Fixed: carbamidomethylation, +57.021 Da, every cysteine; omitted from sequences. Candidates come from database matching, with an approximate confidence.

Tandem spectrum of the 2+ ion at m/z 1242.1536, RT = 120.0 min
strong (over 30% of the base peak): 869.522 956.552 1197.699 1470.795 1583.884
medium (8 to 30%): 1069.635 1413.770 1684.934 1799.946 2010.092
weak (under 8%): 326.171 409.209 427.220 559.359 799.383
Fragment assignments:
* 1470.795 = y_16
* 869.522 = y_9
* 1197.699 = y_13
* 1583.884 = y_17
* 956.552 = y_10
* 2010.092 = y_21
* 1684.934 = y_18
* 1799.946 = y_19
* 1413.770 = y_15
* 1069.635 = y_11
* 559.359 = y_5
* 799.383 = b_8
* 326.171 = internal DPL
* 427.220 = internal PLDT
Potential peptides:
1. VTASDPLDTLGSEGALSPGGVASLLR	90%
Modifications: none | Chemical formula: C106H179N29O39 | Monoisotopic mass: 2482.2915 Da | Error: +0.5 ppm | Backbone bonds with an ion: 11 of 25 | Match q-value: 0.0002

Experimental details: This one is from Homo sapiens. The sample: clinical group: ovarian cancer metastasis; extract: ECM enrichment, urea solubilization, trypsin digest. Proteolysis: trypsin. The instrument used was Q Exactive.